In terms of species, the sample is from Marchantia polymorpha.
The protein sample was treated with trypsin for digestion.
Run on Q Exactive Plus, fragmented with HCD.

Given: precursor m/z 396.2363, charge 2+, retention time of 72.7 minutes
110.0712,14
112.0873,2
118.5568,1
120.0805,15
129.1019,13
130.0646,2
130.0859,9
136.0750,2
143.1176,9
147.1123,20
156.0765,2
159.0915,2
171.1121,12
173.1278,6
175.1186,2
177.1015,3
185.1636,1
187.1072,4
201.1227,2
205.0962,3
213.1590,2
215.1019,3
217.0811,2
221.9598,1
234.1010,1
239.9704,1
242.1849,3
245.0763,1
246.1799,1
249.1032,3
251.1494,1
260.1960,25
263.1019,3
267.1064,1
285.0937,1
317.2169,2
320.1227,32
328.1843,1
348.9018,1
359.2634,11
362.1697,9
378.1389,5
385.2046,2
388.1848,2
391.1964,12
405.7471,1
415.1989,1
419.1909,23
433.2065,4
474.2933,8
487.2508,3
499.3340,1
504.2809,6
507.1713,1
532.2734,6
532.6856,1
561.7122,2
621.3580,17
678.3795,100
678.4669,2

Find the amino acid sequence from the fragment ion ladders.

The precursor's neutral mass is 790.458 Da, given m/z 396.2363 and charge 2+.

The y ladder begins at 19.018 (water plus a proton) and is read from the C-terminus:
y1 147.1123: +128.0945 = K
y2 260.1960: +113.0837 = L/I
y3 359.2634: +99.0674 = V
y4 474.2933: +115.0299 = D
y5 621.3580: +147.0647 = F
y6 678.3795: +57.0215 = G
The gap from the last y ion to the whole peptide (MH+) is 113.09, which corresponds to L/I

b series (read from the N-terminus; start 1.007, a proton):
b2 171.1121: +170.1048 = possibly A + V, or G + L/I (order not shown)
b4 433.2065: +262.0944 = possibly D + F, or M + M (order not shown)
b5 532.2734: +99.0669 = V
MH+ - H2O - last b ion: 241.18 = possibly K + L/I (order not shown)

The peptide that matches is IGFDVLK, with a calculated mass of 790.459 Da. The steps do not tell L from I, so the letters chosen there are not shown by the ladders.

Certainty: very strong
Explained peaks: y1 = 147.1123, y2 = 260.1960, y3 = 359.2634, y4 = 474.2933, y5 = 621.3580, y6 = 678.3795, b2 = 171.1121, b4 = 433.2065, b5 = 532.2734, y1-H2O = 129.1019, y1-NH3 = 130.0859, y2-H2O = 242.1849, b4-H2O = 415.1989, a2 = 143.1176, a5 = 504.2809, internal GF-CO = 177.1015, internal VL-CO = 185.1636, internal DV-CO = 187.1072, internal GF = 205.0962, internal VL = 213.1590, internal DV = 215.1019, internal FD = 263.1019, internal GFD = 320.1227, internal DVL = 328.1843, internal FDV = 362.1697, internal GFDV = 419.1909, imm(F) = 120.0805